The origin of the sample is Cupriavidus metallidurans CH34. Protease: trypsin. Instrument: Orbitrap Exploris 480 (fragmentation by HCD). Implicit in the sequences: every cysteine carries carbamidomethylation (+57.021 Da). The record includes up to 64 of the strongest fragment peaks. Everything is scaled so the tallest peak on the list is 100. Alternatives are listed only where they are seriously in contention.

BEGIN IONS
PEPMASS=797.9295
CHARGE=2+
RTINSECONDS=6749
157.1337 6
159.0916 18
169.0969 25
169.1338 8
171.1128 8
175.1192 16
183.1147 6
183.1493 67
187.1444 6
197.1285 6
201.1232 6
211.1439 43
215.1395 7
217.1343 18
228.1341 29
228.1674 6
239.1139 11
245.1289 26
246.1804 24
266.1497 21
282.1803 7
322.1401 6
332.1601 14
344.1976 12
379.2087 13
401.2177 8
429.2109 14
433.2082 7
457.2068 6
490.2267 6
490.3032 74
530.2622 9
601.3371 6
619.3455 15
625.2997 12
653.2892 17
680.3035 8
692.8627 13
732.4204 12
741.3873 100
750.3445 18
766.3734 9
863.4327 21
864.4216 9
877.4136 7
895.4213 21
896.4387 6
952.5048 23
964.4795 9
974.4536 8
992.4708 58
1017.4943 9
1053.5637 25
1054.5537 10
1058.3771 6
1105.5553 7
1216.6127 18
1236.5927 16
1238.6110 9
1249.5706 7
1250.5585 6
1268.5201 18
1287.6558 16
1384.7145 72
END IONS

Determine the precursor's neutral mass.
1593.844 Da [(m/z − 1.00728) × 2].

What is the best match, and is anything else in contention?
1. IPPAYTGYIEPFVK (prob. 99%)

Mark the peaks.
y13^2 = 741.3873 | y4 = 490.3032 | y12 = 1384.7145 | a2 = 183.1493 | b2 = 211.1439 | PF internal = 245.1289 | y9 = 1053.5637 | PA internal = 169.0969 | y2 = 246.1804 | y8 = 952.5048 | b8 = 863.4327 | PPA internal = 266.1497 | PF-CO internal = 217.1343 | y10 = 1216.6127 | PAYTGY internal = 653.2892 | y11 = 1287.6558 | y5 = 619.3455 | PPAY internal = 429.2109 | PAY internal = 332.1601 | y12^2 = 692.8627 | y6 = 732.4204 | PFV internal = 344.1976 | PPAYT internal = 530.2622 | b10 = 1105.5553 | PAYT internal = 433.2082 | y5-H2O = 601.3371 | YTG internal = 322.1401 | PAYTG internal = 490.2267

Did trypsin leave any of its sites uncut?
Zero missed sites.

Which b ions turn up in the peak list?
b2, b8 and b10.